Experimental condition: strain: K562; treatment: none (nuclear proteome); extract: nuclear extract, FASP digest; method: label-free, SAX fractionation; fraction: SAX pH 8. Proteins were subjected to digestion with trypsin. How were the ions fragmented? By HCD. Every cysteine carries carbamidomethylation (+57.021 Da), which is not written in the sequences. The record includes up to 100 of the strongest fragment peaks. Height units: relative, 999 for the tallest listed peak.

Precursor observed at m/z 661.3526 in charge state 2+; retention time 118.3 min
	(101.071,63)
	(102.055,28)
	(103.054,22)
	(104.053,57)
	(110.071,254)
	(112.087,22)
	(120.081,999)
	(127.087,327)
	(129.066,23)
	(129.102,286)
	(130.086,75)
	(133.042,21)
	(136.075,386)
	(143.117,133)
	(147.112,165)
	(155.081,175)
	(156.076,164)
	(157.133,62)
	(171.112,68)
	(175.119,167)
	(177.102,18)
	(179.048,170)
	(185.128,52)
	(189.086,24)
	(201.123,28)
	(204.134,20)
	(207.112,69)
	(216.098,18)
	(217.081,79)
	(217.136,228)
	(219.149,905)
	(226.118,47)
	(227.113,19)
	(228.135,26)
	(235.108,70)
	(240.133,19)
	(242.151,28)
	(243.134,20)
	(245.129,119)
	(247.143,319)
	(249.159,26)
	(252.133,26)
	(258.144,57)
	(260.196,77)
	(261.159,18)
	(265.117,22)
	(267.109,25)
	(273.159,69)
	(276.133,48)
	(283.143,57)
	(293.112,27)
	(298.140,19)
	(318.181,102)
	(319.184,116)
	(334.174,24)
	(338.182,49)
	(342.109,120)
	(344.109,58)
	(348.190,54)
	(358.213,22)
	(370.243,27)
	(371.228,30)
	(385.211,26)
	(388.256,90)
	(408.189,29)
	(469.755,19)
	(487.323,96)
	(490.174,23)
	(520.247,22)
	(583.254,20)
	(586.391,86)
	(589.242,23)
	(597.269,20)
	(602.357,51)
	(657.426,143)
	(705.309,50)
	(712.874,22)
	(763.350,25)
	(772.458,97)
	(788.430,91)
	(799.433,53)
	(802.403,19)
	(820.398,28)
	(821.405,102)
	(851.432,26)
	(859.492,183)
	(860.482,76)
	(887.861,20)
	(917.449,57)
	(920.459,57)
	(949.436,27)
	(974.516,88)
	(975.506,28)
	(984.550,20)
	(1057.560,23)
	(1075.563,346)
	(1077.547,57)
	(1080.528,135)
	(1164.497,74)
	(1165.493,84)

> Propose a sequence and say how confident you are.
FVTDSN[Deamidated]AVVQLK
Assignment confidence: 0.99

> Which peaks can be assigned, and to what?
120.081 (immonium F); 219.149 (a2); 1075.563 (y10); 247.143 (b2); 129.102 (y1-H2O); 859.492 (y8); 147.112 (y1); 657.426 (y6); 143.117 (internal-AV-CO); 772.458 (y7); 487.323 (y4); 388.256 (y3); 974.516 (y9); 586.391 (y5); 217.081 (internal-TD); 260.196 (y2); 130.086 (y1-NH3); 171.112 (internal-AV); 101.071 (immonium Q); 348.190 (b3); 371.228 (y3-NH3); 242.151 (internal-QL); 201.123 (internal-VT); 370.243 (y3-H2O); 228.135 (internal-VQ); 189.086 (internal-TD-CO); 1057.560 (y10-H2O)

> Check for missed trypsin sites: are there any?
There are none.

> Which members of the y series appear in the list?
y1, y2, y3, y4, y5, y6, y7, y8, y9 and y10.

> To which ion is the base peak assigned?
The identity of the m/z 120.081 peak is immonium F: the immonium ion of phenylalanine.